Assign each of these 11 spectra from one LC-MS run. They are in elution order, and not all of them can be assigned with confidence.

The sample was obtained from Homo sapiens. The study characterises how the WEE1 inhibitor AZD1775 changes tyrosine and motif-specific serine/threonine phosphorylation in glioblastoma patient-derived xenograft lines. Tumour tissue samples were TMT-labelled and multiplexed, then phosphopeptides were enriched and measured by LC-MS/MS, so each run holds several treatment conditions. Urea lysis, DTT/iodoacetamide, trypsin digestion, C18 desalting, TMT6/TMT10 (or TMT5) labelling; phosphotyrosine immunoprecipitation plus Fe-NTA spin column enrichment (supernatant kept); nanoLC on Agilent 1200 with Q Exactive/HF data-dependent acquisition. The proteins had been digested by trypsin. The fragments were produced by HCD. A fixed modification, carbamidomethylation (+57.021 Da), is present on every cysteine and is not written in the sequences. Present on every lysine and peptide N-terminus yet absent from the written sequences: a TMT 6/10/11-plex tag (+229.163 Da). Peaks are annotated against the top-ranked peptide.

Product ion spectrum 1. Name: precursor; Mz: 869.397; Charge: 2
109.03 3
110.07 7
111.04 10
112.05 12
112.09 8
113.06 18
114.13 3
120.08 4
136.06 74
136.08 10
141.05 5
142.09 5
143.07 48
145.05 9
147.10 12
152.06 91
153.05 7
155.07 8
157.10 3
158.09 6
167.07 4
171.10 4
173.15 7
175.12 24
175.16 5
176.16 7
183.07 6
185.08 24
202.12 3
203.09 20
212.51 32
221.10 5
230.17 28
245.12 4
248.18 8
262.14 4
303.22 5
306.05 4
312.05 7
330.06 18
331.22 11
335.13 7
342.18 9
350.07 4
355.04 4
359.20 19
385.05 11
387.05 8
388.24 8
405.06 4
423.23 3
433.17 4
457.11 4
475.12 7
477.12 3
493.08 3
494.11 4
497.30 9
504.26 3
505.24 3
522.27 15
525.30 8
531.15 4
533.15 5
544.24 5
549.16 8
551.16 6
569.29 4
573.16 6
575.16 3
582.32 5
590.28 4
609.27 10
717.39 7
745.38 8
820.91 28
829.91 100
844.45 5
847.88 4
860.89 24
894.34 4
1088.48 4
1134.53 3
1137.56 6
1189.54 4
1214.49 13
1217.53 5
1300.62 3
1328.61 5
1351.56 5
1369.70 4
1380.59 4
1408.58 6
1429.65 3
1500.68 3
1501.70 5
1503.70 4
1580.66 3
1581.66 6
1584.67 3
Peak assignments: y1 +R 175.12; y3 +PS 359.20; y4 +Y 522.27; y6 +Y(+79.97)E 894.34; b1 +T 331.22; b2 +G 388.24; b3 +H 525.30; b4 +G 582.32; b5 +Y 745.38; b6 +V 844.45; b7^2+ +Y(+79.97) 544.24; y1-NH3 158.09; y2-NH3 245.12; y3-NH3 342.18; y4-H2O 504.26; y4-NH3 505.24; a1 303.22; a3 497.30; a5 717.39; immonium H 110.07; immonium R-NH3 112.09; immonium Y 136.08; intact tag 230.17
Peptide: TGHGYVY(+79.97)EYPSR (very high, 99%)
Explained intensity: 20% | From protein: Enhancer of filamentation 1 (NEDD9, Q14511) | Observed mass: 1736.779 Da

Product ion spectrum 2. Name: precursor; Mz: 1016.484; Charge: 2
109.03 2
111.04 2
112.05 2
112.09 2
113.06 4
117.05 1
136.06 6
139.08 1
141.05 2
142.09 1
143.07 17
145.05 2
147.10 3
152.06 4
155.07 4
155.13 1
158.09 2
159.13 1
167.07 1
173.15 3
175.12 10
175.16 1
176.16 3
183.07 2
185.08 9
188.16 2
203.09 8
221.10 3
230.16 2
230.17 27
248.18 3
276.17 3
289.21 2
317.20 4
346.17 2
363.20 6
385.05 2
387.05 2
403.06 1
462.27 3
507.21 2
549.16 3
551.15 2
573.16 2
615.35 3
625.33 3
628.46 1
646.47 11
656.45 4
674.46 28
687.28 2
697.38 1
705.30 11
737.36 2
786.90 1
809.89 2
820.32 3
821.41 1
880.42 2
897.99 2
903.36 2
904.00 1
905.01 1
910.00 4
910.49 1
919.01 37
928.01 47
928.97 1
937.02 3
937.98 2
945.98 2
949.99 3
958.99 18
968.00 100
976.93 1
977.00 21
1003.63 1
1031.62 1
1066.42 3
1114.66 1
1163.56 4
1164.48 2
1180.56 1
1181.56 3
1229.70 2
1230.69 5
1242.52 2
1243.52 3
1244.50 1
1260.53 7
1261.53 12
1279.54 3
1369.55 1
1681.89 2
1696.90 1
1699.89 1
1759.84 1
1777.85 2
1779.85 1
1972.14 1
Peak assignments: y1 +R 175.12; y2 +T 276.17; y3 +S 363.20; y4 +V 462.27; y5 +Y(+79.97) 705.30; y6 +D 820.32; b1 +S 317.20; b2 +K 674.46; b5 +PPY 1031.62; y1-NH3 158.09; y3-NH3 346.17; y5-H2O 687.28; y7-H3PO4 903.36; y8-H3PO4 1066.42; y10-H3PO4 1260.53; b2-H2O 656.45; b6-H3PO4 1114.66; b7-H3PO4 1229.70; b7-H3PO4^2+ 615.35; a1 289.21; a2 646.47; a5 1003.63; immonium R-NH3 112.09; intact tag 230.17
Peptide: SKPPYT(+79.97)DY(+79.97)VSTR (very high, 99%)
Explained intensity: 25% | From protein: Serine/threonine-protein kinase ICK (CILK1, Q9UPZ9) | Observed mass: 2030.953 Da

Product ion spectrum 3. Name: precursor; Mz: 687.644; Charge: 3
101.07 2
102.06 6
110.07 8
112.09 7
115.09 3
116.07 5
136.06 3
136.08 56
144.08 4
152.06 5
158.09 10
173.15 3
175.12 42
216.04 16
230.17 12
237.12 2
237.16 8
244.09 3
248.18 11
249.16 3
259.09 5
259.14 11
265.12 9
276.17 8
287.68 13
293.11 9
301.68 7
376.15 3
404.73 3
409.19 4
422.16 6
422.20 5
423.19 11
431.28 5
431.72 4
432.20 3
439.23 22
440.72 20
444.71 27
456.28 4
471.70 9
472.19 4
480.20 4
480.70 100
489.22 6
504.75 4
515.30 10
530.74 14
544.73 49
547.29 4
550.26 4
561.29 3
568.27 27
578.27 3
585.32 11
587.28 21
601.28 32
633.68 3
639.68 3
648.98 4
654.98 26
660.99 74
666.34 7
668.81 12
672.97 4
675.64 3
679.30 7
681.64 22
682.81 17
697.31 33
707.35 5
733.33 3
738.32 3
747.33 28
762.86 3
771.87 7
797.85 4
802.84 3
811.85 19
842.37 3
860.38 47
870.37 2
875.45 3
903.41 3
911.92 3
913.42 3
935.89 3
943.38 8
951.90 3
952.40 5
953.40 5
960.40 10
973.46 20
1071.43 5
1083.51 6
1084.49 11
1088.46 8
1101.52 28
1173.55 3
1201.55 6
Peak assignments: y1 +R 175.12; y2 +T 276.17; y3 +Y 439.23; y4 +E 568.27; y5 +E 697.31; y6 +Y 860.38; y7 +L 973.46; y8 +Q 1101.52; b2^2+ +SR 237.16; b3^2+ +E 301.68; b4^2+ +Y(+79.97) 423.19; b5 +D 960.40; b5^2+ 480.70; b6 +Q 1088.46; b6^2+ 544.73; b7 +L 1201.55; b7^2+ 601.28; b8^2+ +Y 682.81; b9^2+ +E 747.33; b10^2+ +E 811.85; y1-NH3 158.09; y2-NH3 259.14; y3-NH3 422.20; y4-H2O 550.26; y5-H2O 679.30; y6-H2O 842.37; y8-H2O 1083.51; y8-NH3 1084.49; b2-NH3 456.28; b3-NH3 585.32; b5-NH3 943.38; b5-H2O^2+ 471.70; b5-NH3^2+ 472.19; b6-NH3 1071.43; b9-H2O^2+ 738.32; b10-H2O^2+ 802.84; a7 1173.55; p-H3PO4^3+ 654.98; p-H2O^3+ 681.64; internal YT-CO 237.12; internal DQ 244.09; internal EE 259.09; internal YT 265.12; internal YE 293.11; internal YEE 422.16; immonium Q 101.07; immonium E 102.06; immonium R-NH3 112.09; immonium Y 136.08; immonium Y(ph) 216.04; intact tag 230.17
Peptide: SREY(+79.97)DQLYEEYTR (very high, 99%)
Explained intensity: 70% | From protein: Phosphatidylinositol 3-kinase regulatory subunit beta (PIK3R2, O00459) | Observed mass: 2059.910 Da

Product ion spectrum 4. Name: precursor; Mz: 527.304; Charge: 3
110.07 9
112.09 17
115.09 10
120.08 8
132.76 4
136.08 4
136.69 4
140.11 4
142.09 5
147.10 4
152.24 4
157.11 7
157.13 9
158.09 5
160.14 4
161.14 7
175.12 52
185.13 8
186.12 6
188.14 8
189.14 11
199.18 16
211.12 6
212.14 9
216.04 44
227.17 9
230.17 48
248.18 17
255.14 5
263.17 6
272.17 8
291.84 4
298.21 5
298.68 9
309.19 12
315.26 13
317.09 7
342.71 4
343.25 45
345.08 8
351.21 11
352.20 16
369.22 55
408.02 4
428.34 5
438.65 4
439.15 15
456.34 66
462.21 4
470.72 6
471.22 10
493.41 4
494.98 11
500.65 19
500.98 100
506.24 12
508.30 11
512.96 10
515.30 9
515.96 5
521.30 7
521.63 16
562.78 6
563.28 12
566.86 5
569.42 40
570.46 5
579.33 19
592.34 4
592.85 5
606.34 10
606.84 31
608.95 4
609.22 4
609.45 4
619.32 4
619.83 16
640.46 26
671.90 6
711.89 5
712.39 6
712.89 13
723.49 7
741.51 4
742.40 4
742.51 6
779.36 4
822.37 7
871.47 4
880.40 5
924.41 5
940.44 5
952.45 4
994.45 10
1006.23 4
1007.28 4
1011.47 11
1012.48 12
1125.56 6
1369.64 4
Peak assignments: y1 +R 175.12; y2 +P 272.17; y3 +P 369.22; y4^2+ +R 263.17; y5^2+ +A 298.68; y7 +TY(+79.97) 940.44; y7^2+ 470.72; y8 +A 1011.47; y8^2+ 506.24; y9^2+ +L 562.78; y10^2+ +L 619.32; b1 +L 343.25; b2 +L 456.34; b3 +L 569.42; b4 +A 640.46; b5 +T 741.51; b8^2+ +Y(+79.97)AR 606.34; y1-H2O 157.11; y1-NH3 158.09; y2-NH3 255.14; y3-H2O 351.21; y3-NH3 352.20; y4-NH3 508.30; y5-NH3 579.33; y6-NH3 822.37; y7-NH3^2+ 462.21; y8-NH3 994.45; b5-H2O 723.49; a1 315.26; a2 428.34; p-H2O^3+ 521.30; internal LA-CO 157.13; internal LA 185.13; internal LL-CO 199.18; internal LL 227.17; internal LLA 298.21; internal TY(+79.97)-CO 317.09; internal TY(+79.97) 345.08; immonium R-NH3 112.09; immonium Y 136.08; immonium Y(ph) 216.04; intact tag 230.17; y8 M+1 1012.48
Peptide: LLLATY(+79.97)ARPPR (very high, 99%)
Explained intensity: 57% | From protein: Epithelial discoidin domain-containing receptor 1 (DDR1, Q08345) | Observed mass: 1578.890 Da

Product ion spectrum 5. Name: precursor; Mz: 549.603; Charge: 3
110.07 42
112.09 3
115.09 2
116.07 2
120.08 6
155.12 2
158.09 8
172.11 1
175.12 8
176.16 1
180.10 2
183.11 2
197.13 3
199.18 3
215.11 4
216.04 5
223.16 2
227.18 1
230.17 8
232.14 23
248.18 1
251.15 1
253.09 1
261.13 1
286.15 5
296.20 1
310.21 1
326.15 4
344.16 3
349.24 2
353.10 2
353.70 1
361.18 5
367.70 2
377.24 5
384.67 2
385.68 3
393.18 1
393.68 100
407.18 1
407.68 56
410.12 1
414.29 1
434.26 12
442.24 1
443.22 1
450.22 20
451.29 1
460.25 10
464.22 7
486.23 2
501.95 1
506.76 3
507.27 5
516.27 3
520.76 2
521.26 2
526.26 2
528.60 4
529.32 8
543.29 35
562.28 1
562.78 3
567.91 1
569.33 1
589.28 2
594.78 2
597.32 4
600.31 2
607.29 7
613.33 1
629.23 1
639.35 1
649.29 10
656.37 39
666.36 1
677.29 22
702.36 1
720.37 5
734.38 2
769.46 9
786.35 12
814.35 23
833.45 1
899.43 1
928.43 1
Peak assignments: y1 +R 175.12; y2 +G 232.14; y3 +E 361.18; y4 +V 460.25; y5 +M(+15.99) 607.29; y6 +I 720.37; y7 +I 833.45; b1 +F 377.24; b2 +G 434.26; b3 +Y(+79.97) 677.29; b4 +H 814.35; b4^2+ 407.68; b5^2+ +I 464.22; b6^2+ +I 520.76; y1-NH3 158.09; y2-NH3 215.11; y3-NH3 344.16; y4-H2O 442.24; y4-NH3 443.22; y5-CH4SO 543.29; y5-H2O 589.28; y6-CH4SO 656.37; y6-H2O 702.36; y7-CH4SO 769.46; a1 349.24; a3 649.29; a4 786.35; internal II-CO 199.18; internal HI-CO 223.16; internal II 227.18; internal HI 251.15; internal IM(+15.99) 261.13; immonium H 110.07; immonium R-NH3 112.09; immonium F 120.08; immonium Y(ph) 216.04; intact tag 230.17; b6^2+ M+1 521.26
Peptide: FGY(+79.97)HIIM(+15.99)VEGR (very high, 99%)
Explained intensity: 64% | From protein: Peptidyl-prolyl cis-trans isomerase NIMA-interacting 4 (PIN4, Q9Y237) | Observed mass: 1645.787 Da

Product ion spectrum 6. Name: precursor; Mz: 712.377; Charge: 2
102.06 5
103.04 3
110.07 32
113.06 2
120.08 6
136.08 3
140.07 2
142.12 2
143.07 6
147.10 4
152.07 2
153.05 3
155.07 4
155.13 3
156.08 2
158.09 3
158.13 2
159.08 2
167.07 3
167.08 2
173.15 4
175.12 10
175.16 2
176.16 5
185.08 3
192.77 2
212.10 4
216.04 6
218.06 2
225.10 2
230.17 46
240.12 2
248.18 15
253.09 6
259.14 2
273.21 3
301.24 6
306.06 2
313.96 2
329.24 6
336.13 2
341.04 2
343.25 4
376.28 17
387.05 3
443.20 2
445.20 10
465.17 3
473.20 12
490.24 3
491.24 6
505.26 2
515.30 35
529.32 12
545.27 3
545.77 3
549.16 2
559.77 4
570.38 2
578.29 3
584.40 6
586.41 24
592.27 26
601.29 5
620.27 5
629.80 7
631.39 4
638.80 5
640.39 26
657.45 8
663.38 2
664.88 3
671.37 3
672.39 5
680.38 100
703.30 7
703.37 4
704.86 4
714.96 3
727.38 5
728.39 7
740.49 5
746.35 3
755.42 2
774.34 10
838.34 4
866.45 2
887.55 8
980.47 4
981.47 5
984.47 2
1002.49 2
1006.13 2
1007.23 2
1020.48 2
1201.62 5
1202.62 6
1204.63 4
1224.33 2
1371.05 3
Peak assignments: y1 +K 376.28; y3 +PL 586.41; y4 +A 657.45; b1 +Y(+79.97) 473.20; b2 +F 620.27; b4 +M(+15.99)A 838.34; y5-CH4SO 740.49; y6-CH4SO 887.55; b3-CH4SO 703.30; b4-CH4SO 774.34; b6-CH4SO 984.47; a1 445.20; a2 592.27; p-CH4SO^2+ 680.38; p-H2O^2+ 703.37; immonium F 120.08; immonium Y 136.08; immonium Y(ph) 216.04; intact tag 230.17
Peptide: Y(+79.97)FM(+15.99)APLK (very high, 99%)
Explained intensity: 44% | From protein: Guanine nucleotide exchange factor VAV3 (VAV3, Q9UKW4) | Observed mass: 1422.739 Da

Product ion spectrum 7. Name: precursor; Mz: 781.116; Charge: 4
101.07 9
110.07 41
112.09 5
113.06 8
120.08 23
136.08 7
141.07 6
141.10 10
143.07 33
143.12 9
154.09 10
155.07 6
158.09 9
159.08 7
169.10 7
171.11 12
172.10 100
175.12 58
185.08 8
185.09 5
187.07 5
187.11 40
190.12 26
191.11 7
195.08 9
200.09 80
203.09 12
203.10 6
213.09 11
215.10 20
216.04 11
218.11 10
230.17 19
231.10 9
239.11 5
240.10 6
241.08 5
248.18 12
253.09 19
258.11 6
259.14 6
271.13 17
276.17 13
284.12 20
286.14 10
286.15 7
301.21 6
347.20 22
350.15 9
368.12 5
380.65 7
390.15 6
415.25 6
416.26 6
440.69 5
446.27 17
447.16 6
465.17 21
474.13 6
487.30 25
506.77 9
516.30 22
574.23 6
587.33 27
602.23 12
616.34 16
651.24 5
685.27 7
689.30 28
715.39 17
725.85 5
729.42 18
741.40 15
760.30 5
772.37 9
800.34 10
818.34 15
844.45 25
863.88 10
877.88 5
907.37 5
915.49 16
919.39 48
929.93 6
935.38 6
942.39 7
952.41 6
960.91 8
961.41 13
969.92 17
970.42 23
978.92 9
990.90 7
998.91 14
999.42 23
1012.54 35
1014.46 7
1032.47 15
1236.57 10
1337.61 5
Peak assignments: y1 +R 175.12; y3 +LQ 416.26; y4 +A 487.30; y5 +E 616.34; y6 +L 729.42; y8 +AD 915.49; y9 +P 1012.54; y9^2+ 506.77; b1 +A 301.21; b2 +N 415.25; b3 +T 516.30; b4 +A 587.33; b5 +Q 715.39; b15^2+ 998.91; y1-NH3 158.09; y2-NH3 286.15; internal PAD 284.12; immonium Q 101.07; immonium H 110.07; immonium R-NH3 112.09; immonium Y 136.08; immonium Y(ph) 216.04; intact tag 230.17; b15^2+ M+1 999.42
Peptide: ANTAQEQQY(+79.97)GSHEENLPADLEALQR (high, 90%) or ANTAQEQQYGS(+79.97)HEENLPADLEALQR (very low, 10%)
Explained intensity: 29% | From protein: Gap junction gamma-1 protein (GJC1, P36383) | Observed mass: 3120.435 Da

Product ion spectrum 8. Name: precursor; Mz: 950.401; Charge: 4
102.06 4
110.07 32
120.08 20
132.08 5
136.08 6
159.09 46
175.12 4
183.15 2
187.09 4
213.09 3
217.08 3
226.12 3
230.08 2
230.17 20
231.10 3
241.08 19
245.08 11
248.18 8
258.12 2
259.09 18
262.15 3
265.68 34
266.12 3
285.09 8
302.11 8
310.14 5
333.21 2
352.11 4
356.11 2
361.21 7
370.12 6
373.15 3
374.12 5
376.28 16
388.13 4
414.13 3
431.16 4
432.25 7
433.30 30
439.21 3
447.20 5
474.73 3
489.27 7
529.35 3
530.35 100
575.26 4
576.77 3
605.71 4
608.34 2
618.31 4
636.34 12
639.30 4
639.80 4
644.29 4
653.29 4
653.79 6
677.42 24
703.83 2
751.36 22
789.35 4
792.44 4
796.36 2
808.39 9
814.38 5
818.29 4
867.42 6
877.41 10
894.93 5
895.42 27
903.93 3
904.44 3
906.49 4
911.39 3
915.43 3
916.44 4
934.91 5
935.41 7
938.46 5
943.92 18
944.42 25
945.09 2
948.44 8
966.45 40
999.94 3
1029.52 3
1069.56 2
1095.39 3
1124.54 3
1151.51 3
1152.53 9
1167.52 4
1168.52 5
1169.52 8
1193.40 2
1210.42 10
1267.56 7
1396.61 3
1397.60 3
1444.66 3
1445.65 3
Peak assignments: y1 +K 376.28; y2 +G 433.30; y3 +P 530.35; y3^2+ 265.68; y4 +F 677.42; y5 +D 792.44; y6 +N 906.49; y7 +Y 1069.56; y10^2+ +HQY(+79.97) 789.35; y13^2+ +PPD 943.92; b1 +M 361.21; b2 +A 432.25; b3 +G 489.27; b4 +F 636.34; b5 +D 751.36; b6 +G 808.39; b7 +S 895.42; b8 +A 966.45; b9 +W 1152.53; b10 +D 1267.56; b11 +E 1396.61; y13-H2O^2+ 934.91; y13-NH3^2+ 935.41; b7-H2O 877.41; b8-H2O 948.44; a1 333.21; a4 608.34; a7 867.42; a8 938.46; a9 1124.54; internal PD 213.09; internal DE-CO 217.08; internal ND 230.08; internal EE-CO 231.10; internal EE-H2O 241.08; internal DE 245.08; internal AW 258.12; internal EE 259.09; internal HQ 266.12; internal WD 302.11; internal PPD 310.14; internal DEE-H2O 356.11; internal EEE-H2O 370.12; internal AWD 373.15; internal DEE 374.12; internal EEE 388.13; internal WDE 431.16; internal PPDH 447.20; internal PPDHQ 575.26; internal PPDHQY(+79.97) 818.29; immonium E 102.06; immonium H 110.07; immonium F 120.08; immonium Y 136.08; immonium W 159.09; intact tag 230.17; y13^2+ M+1 944.42; b11 M+1 1397.60
Peptide: MAGFDGSAWDEEEEEPPDHQY(+79.97)YNDFPGK (high, 85%) or MAGFDGSAWDEEEEEPPDHQYY(+79.97)NDFPGK (very low, 15%)
Explained intensity: 81% | From protein: SHC-transforming protein 1 (SHC1, P29353) | Observed mass: 3797.575 Da

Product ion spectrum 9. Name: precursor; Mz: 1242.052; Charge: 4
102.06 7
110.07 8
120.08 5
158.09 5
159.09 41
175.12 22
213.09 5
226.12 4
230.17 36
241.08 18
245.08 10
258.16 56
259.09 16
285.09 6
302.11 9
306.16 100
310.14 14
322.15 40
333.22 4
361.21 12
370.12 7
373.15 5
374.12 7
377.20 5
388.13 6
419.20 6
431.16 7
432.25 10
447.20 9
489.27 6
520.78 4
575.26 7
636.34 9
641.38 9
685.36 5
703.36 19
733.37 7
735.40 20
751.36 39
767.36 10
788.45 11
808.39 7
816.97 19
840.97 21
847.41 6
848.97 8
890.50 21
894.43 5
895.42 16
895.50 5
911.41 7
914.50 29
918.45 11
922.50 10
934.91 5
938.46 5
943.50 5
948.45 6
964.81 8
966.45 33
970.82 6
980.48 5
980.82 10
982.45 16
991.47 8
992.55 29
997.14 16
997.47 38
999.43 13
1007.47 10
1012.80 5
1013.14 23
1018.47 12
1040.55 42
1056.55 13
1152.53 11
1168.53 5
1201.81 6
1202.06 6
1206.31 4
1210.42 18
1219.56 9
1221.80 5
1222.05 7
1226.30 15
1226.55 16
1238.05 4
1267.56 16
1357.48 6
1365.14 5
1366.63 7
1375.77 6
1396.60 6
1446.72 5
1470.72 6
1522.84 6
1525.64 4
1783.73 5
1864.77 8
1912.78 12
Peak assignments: y1 +R 175.12; y2 +M 306.16; y7 733.37; y9 +PL 943.50; y10 +P 1040.55; y10^2+ 520.78; y14^2+ 840.97; y15^2+ +F 914.50; y24^3+ 1018.47; b1 +M 361.21; b2 +A 432.25; b3 +G 489.27; b4 +F 636.34; b5 +D 751.36; b6 +G 808.39; b7 +S 895.42; b8 +A 966.45; b9 +W 1152.53; b10 +D 1267.56; b11 +E 1396.60; b12 +E 1525.64; b14 +EE 1783.73; b15 +E 1912.78; y1-NH3 158.09; b8-H2O 948.45; a1 333.22; a8 938.46; internal PPD 310.14; internal EEE-H2O 370.12; internal AWD 373.15; internal DEE 374.12; internal EEE 388.13; internal WDE 431.16; internal PGKE 641.38; immonium E 102.06; immonium H 110.07; immonium F 120.08; immonium W 159.09; intact tag 230.17
Peptide: MAGFDGSAWDEEEEEPPDH(+15.99)QY(+79.97)YNDFPGKEPPLGGVVDMR (low, 45%) or MAGFDGSAWDEEEEEPPDHQY(+79.97)YNDFP(+15.99)GKEPPLGGVVDMR (very low, 30%) or MAGFDGSAWDEEEEEPP(+15.99)DHQY(+79.97)YNDFPGKEPPLGGVVDMR (very low, 10%) or MAGFDGSAWDEEEEEP(+15.99)PDHQY(+79.97)YNDFPGKEPPLGGVVDMR (very low, 10%)
From protein: SHC-transforming protein 1 (SHC1, P29353) | Observed mass: 4964.179 Da

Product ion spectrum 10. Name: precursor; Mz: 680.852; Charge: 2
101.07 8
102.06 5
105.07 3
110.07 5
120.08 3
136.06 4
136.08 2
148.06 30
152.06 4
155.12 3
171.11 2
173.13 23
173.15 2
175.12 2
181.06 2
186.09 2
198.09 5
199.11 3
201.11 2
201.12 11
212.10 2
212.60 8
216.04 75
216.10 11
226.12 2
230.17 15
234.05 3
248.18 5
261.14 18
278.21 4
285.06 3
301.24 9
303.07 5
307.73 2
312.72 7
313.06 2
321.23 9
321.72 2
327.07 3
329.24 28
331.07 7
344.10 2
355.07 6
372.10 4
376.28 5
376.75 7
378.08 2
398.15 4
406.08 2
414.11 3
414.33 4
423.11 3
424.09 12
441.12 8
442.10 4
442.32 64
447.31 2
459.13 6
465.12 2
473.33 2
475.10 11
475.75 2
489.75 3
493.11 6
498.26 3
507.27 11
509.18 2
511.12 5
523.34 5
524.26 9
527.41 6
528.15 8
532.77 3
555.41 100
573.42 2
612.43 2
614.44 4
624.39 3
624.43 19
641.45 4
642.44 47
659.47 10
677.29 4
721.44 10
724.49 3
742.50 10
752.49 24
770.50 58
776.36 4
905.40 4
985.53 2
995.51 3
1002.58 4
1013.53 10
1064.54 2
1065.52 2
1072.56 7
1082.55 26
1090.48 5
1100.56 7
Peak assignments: y1 +E 148.06; y2 +L 261.14; b1 +V 329.24; b2 +L 442.32; b3 +L 555.41; b4 +S 642.44; b5 +Q 770.50; b6 +Y(+79.97) 1013.53; b7 +S 1100.56; b4-H2O 624.43; b5-H2O 752.49; b6-H2O 995.51; b7-H2O 1082.55; a1 301.24; a2 414.33; a3 527.41; a4 614.44; a5 742.50; a6 985.53; a7 1072.56; internal LS-CO 173.13; internal SQ-H2O 198.09; internal LS 201.12; internal SQ 216.10; internal Y(+79.97)S-CO 303.07; internal Y(+79.97)S-H2O 313.06; internal Y(+79.97)S 331.07; internal QY(+79.97)-CO 344.10; internal QY(+79.97) 372.10; internal SQY(+79.97)-H2O 441.12; internal SQY(+79.97) 459.13; immonium Q 101.07; immonium E 102.06; immonium Y 136.08; immonium Y(ph) 216.04; intact tag 230.17
Peptide: VLLSQY(+79.97)SLE (very high, 99%)
Explained intensity: 72% | From protein: LHFPL tetraspan subfamily member 3 protein (LHFPL3, Q86UP9) | Observed mass: 1359.689 Da

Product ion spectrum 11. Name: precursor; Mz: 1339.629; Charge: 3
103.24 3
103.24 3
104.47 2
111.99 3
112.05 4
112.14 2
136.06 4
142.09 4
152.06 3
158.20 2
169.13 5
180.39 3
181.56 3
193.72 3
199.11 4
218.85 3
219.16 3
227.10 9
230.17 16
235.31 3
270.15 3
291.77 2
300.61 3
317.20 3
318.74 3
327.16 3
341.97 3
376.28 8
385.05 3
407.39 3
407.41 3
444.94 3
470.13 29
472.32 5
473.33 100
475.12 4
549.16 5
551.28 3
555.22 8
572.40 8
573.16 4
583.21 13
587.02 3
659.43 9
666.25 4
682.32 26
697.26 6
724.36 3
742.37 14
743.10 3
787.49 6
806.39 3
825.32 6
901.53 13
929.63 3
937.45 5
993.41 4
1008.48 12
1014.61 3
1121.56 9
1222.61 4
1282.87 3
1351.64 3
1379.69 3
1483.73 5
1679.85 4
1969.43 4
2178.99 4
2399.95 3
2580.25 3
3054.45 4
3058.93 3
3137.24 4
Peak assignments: y1 +K 376.28; y2 +P 473.33; y3 +V 572.40; y4 +S 659.43; y5 +Q 787.49; y6 +N 901.53; y7 +I 1014.61; y10 +PEY(+79.97) 1483.73; y10^2+ 742.37; y12 +PV 1679.85; b4 682.32; b7 +PTG 937.45; b8 +A 1008.48; b9 +L 1121.56; b10 +T 1222.61; internal PT 199.11; internal PE 227.10; internal PTGA 327.16; internal PEY(+79.97) 470.13; internal PEY(+79.97)I 583.21; internal PVPEY(+79.97) 666.25; internal PEY(+79.97)IN 697.26; internal PEY(+79.97)INQ 825.32; intact tag 230.17
Peptide: YSSDPTGALTEDS(+79.97)IDDTFLPVPEY(+79.97)INQSVPK (moderate, 65%) or YSSDPTGALTEDSIDDT(+79.97)FLPVPEY(+79.97)INQSVPK (very low, 35%)
From protein: Epidermal growth factor receptor (EGFR, P00533) | Observed mass: 4015.865 Da